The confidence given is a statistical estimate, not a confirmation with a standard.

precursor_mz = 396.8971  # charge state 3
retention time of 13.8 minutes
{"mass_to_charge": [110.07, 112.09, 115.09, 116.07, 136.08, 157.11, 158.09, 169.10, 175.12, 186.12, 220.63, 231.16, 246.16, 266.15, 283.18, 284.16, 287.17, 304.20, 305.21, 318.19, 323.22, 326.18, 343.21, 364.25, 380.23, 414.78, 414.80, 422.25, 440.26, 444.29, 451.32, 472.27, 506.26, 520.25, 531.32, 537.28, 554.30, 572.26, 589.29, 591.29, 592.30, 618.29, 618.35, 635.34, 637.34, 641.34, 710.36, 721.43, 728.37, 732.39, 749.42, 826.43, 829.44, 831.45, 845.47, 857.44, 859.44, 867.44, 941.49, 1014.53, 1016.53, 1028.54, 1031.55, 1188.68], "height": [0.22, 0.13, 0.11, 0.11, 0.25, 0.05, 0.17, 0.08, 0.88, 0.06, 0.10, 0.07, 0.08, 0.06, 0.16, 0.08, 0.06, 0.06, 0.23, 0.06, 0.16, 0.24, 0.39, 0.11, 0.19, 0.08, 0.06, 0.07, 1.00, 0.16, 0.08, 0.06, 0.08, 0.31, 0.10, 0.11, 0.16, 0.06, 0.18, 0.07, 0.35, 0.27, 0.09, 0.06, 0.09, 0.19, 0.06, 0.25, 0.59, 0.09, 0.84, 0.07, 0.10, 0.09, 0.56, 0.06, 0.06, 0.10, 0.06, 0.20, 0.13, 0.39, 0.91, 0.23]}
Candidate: [+304.2071]-RSSNPPAR
Match confidence: secure
Theoretical neutral mass: 1187.6696 Da
Mass error: -0.1 ppm
Bonds covered: 7 of 7
Species: Mus musculus
Precursor neutral mass: 1187.669 Da
Order taken from the database: none
Assignments:
175.12 y1+
246.16 y2+
343.21 y3+
440.26 y4+
220.63 y4++
554.30 y5+
641.34 y6+
728.37 y7+
231.16 b1++
318.19 b3++
749.42 b4+
472.27 b6++
157.11 y1-H2O+
158.09 y1-NH3+
326.18 y3-NH3+
422.25 y4-H2O+
537.28 y5-NH3+
710.36 y7-H2O+
531.32 b2-NH3+
618.35 b3-NH3+
732.39 b4-NH3+
829.44 b5-NH3+
721.43 a4+
1188.68 p+
169.10 int PA
266.15 int PPA
112.09 immonium R-NH3
305.21 tag ion

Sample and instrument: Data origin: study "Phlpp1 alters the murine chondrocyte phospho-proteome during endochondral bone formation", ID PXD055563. Source species: Mus musculus. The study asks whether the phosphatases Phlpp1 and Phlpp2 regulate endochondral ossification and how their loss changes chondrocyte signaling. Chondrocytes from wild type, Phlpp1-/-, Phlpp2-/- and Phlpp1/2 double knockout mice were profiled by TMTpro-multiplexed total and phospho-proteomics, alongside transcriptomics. Sample details: material: chondrocytes; extract: total protein (unenriched); fraction: 05. For digestion, trypsin was used. Note that the instrument was Orbitrap Fusion Lumos.